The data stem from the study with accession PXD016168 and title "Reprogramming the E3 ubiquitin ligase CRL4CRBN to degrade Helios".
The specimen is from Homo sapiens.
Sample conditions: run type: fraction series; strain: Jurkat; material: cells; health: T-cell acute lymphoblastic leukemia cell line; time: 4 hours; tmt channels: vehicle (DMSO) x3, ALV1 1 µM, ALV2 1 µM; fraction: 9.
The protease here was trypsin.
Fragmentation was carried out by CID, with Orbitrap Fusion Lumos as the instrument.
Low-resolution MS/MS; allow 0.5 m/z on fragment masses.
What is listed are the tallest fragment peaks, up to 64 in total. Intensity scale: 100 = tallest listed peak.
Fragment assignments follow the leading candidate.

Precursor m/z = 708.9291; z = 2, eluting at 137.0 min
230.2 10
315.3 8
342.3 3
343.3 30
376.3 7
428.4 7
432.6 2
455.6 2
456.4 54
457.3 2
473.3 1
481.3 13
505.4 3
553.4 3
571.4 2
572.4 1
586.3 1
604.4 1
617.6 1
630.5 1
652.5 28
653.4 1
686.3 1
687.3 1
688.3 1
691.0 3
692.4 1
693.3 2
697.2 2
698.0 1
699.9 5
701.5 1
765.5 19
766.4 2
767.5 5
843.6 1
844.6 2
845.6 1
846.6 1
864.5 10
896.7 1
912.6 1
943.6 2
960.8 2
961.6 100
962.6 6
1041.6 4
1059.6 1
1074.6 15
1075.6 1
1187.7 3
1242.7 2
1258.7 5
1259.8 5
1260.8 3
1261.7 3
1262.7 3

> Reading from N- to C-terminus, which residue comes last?
Lysine, K.

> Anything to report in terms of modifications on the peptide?
Yes. To be listed: a TMT 6/10/11-plex tag on the N-terminus and a TMT 6/10/11-plex tag on K8.

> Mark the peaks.
y1 +K[TMT6plex] (376.3), y2 +E (505.4), y3 +F (652.5), y4 +D (767.5), y5 +P (864.5), y6 +P (961.6), y6(2+) (481.3), y7 +L (1074.6), b1 +[TMT6plex]-L (343.3), b2 +L (456.4), b3 +P (553.4), b5 +PD (765.5), b6 +F (912.6), b7 +E (1041.6), a1 (315.3), a2 (428.4), precursor-H2O(2+) (699.9), b2 isotope (457.3), y3 isotope (653.4), b5 isotope (766.4), y6 isotope (962.6), y7 isotope (1075.6)

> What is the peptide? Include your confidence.
[TMT6plex]-LLPPDFEK[TMT6plex]
Probability: 0.99

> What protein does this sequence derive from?
SH3 domain-containing kinase-binding protein 1 (SH3KBP1, Q96B97), residues 325 to 332.

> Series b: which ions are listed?
b1, b2, b3, b5, b6 and b7.